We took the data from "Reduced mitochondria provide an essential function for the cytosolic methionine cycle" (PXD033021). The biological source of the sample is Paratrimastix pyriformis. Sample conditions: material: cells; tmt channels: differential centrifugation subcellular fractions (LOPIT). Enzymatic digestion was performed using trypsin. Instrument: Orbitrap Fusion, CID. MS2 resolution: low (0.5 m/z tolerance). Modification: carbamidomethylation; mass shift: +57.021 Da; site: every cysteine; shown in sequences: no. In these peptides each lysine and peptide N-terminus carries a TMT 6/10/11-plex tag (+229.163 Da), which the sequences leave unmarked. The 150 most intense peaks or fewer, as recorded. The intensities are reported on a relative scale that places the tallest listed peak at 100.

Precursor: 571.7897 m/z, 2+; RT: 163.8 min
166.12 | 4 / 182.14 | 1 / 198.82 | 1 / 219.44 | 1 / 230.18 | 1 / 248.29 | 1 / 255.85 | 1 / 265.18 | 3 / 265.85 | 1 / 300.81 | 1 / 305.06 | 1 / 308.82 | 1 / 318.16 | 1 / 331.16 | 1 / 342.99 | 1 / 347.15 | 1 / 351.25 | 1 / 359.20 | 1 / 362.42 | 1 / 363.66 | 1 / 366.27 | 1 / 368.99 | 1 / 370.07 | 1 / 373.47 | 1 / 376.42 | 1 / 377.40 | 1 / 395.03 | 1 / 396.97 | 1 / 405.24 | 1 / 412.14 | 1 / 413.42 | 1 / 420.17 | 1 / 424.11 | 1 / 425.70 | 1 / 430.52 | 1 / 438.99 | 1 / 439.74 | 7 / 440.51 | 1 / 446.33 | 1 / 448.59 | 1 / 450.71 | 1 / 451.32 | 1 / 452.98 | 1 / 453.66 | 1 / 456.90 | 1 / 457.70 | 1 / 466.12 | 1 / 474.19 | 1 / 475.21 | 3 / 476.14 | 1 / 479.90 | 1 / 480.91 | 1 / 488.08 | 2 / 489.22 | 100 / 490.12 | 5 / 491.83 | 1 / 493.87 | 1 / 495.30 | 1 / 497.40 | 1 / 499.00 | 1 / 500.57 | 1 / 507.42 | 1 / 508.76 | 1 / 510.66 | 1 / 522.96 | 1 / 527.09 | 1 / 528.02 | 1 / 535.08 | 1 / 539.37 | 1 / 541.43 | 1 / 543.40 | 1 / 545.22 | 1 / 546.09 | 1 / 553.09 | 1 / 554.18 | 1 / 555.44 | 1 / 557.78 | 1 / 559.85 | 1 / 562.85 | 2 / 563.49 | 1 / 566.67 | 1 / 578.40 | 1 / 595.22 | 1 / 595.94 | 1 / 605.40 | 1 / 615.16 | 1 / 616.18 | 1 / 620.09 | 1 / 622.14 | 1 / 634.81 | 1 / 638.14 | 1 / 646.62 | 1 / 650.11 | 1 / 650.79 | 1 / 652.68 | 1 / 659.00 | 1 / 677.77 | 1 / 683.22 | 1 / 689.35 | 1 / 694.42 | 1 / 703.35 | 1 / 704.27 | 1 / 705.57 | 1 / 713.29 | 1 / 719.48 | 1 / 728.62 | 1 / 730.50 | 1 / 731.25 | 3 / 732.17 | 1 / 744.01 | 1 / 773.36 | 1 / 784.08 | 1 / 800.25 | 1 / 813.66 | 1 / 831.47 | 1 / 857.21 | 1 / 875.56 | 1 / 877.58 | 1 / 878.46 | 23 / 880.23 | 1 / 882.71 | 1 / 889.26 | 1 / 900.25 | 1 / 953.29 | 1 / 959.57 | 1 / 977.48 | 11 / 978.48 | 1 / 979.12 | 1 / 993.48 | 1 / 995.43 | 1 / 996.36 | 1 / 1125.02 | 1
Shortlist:
1) EAWDFVF (0.99)
PTMs: only the fixed ones
Mass error: +0.1 ppm
Intensity explained: 24%
Bonds covered: 3 of 6
Protein match: leucine--tRNA ligase (PAPYR_1880, A0ABQ8URH5)
Residues: 668-674
Organism: Paratrimastix pyriformis
Neutral mass: 1141.565 Da
Peptide ends: one end was not made by the enzyme
Fragment annotation: y1+ at 166.12, y2+ at 265.18, b4+ at 731.25, b5+ at 878.46, b6+ at 977.48, p-H2O++ at 562.85, b4+ 13C at 732.17, b6+ 13C at 978.48